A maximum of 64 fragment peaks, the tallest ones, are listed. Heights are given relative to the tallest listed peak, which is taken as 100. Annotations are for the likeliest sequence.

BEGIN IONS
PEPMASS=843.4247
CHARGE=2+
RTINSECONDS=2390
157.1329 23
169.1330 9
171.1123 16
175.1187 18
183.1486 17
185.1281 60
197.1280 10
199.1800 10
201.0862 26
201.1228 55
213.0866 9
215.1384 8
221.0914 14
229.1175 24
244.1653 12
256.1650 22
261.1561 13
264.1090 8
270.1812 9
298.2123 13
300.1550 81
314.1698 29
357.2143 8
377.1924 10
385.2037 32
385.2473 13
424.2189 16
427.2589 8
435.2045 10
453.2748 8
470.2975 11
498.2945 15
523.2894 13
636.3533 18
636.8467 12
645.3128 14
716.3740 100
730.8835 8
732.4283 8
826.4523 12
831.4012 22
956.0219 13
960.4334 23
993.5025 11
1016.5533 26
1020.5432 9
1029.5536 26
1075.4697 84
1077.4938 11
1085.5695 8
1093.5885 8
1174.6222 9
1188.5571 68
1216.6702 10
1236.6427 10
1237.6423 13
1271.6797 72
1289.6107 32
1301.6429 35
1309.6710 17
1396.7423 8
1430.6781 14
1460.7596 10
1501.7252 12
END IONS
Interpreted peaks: y1 = 175.1187, y3 = 435.2045, y6 = 716.3740, y7 = 831.4012, y8 = 960.4334, y9 = 1075.4697, y10 = 1188.5571, y11 = 1301.6429, y12 = 1430.6781, y13 = 1501.7252, b2 = 185.1281, b3 = 256.1650, b4 = 385.2037, b5 = 498.2945, a2 = 157.1329, a4 = 357.2143, a5 = 470.2975, int LAE = 314.1698
Best match: ALAELLDEDPALMER - 99%
Mods: none
Calculated mass: 1684.8342 Da
Precursor mass error: +0.4 ppm
Matched intensity: 43%
Neutral mass: 1684.835 Da
Order not fixed by the main ion series: A1-L2, P10-L12, M13-E14

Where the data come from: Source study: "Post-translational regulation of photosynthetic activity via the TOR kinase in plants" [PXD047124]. The biological source of the sample is Nicotiana benthamiana. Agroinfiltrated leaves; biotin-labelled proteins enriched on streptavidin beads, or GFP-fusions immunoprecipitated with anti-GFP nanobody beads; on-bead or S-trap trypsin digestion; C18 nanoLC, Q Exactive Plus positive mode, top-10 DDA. Experimental condition: material: leaf. Digest: trypsin. Dissociation method: HCD.